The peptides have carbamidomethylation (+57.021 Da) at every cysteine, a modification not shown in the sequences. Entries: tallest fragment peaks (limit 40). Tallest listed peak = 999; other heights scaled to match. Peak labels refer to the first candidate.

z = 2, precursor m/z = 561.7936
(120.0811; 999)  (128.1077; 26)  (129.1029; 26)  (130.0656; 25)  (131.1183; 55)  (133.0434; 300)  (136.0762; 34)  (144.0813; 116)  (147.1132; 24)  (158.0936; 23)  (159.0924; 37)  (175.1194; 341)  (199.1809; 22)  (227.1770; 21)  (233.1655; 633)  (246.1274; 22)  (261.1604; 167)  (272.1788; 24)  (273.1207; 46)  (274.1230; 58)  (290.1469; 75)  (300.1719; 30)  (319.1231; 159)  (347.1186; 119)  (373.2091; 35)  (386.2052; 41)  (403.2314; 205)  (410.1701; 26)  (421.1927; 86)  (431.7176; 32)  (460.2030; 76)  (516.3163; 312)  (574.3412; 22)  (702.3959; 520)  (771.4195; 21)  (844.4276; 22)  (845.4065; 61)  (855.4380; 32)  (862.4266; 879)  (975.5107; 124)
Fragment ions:
  120.0811 immonium F
  133.0434 immonium C(cam)
  158.0936 y1-NH3
  159.0924 immonium W
  175.1194 y1
  199.1809 internal LL-CO
  227.1770 internal LL
  233.1655 a2
  246.1274 internal LC-CO
  261.1604 b2
  272.1788 internal WL-CO
  273.1207 y2-NH3
  274.1230 internal LC
  290.1469 y2
  300.1719 internal WL
  319.1231 internal CW-CO
  347.1186 internal CW
  386.2052 y3-NH3
  403.2314 y3
  421.1927 b3
  431.7176 y6++
  460.2030 internal LCW
  516.3163 y4
  702.3959 y5
  845.4065 y6-NH3
  862.4266 y6
  975.5107 y7
Rank 1: FLCWLLDR (99%)
Elemental formula: C53H79N13O12S
Theoretical neutral mass: 1121.5692 Da
Share of listed intensity explained: 92%
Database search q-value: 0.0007
Species: Bombyx mori

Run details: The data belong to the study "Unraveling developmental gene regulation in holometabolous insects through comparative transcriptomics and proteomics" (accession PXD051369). Sample: Bombyx mori. Sample conditions: material: whole animal; time: pupa, day 3 post-pupation; stage: pupa. The peptides result from digestion with trypsin. Acquisition details: instrument Orbitrap Exploris 480, fragmentation HCD.